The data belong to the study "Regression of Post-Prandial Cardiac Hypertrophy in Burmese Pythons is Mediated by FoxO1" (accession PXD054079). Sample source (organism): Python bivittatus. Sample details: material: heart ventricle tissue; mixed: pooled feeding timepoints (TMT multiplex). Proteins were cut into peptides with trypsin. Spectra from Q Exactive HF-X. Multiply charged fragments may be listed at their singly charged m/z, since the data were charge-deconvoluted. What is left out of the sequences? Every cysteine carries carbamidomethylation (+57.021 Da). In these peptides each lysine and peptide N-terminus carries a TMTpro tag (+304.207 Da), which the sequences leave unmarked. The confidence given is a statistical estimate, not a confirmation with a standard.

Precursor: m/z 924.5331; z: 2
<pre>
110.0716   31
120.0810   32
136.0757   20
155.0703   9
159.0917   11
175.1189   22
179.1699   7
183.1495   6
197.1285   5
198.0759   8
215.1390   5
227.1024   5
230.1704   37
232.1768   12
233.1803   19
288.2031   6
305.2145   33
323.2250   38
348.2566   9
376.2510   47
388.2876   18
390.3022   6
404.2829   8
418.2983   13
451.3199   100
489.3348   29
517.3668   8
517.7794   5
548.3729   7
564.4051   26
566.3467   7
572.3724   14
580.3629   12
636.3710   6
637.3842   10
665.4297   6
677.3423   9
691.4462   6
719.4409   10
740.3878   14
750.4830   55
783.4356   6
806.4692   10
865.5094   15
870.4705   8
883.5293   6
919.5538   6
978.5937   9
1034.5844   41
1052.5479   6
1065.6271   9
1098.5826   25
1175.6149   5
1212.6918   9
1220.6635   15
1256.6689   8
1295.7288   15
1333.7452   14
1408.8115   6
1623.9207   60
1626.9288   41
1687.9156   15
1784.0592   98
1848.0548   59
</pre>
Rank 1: ALM(ox)FSLDWIK - near certain
Formula: C75[13C]14H140N14[15N]4O21S
Monoisotopic mass: 1847.0512 Da
Precursor mass error: +0.2 ppm
Explained intensity: 51%
Measured neutral mass: 1847.052 Da
Explained peaks: 451.3199 is y1, 564.4051 is y2, 750.4830 is y3, 865.5094 is y4, 978.5937 is y5, 1065.6271 is y6, 1212.6918 is y7, 376.2510 is b1, 489.3348 is b2, 636.3710 is b3, 783.4356 is b4, 870.4705 is b5, 1098.5826 is b7, 1295.7288 is y8-64, 1408.8115 is y9-64, 572.3724 is b3-64, 719.4409 is b4-64, 806.4692 is b5-64, 919.5538 is b6-64, 1034.5844 is b7-64, 1220.6635 is b8-64, 1333.7452 is b9-64, 348.2566 is a1, 1848.0548 is precursor, 120.0810 is Imm-F, 159.0917 is Imm-W, 305.2145 is intact tag